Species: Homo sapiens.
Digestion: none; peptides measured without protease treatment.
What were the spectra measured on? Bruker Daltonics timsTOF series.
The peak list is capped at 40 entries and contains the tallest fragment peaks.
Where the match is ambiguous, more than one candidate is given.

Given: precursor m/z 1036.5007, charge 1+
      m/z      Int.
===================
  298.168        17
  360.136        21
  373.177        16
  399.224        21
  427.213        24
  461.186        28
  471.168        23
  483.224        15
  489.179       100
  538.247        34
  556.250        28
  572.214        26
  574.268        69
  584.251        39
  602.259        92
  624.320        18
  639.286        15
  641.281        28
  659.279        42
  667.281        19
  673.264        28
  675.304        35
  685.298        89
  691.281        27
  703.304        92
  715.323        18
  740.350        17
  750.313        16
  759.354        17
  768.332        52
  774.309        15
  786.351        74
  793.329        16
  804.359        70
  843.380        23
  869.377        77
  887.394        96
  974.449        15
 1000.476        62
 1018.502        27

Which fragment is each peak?
360.136: b3
461.186: a4
471.168: b4-18
489.179: b4
574.268: a5
584.251: b5-18
602.259: b5
675.304: a6
685.298: b6-18
703.304: b6
786.351: b7-18
804.359: b7
887.394: b8-18
1018.502: precursor-18

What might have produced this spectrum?
TEEELTTTL (high)

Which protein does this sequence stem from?
N-lysine methyltransferase SETD6 (SETD6, Q8TBK2), residues 363 to 371.

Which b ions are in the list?
b3, b4, b5, b6 and b7.

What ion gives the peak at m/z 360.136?
The signal at m/z 360.136 corresponds to b3, namely the first 3 residues (TEE), charge 1+.

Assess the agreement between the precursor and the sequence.
The deviation from the calculated m/z of 1036.5045 is -3.6 ppm.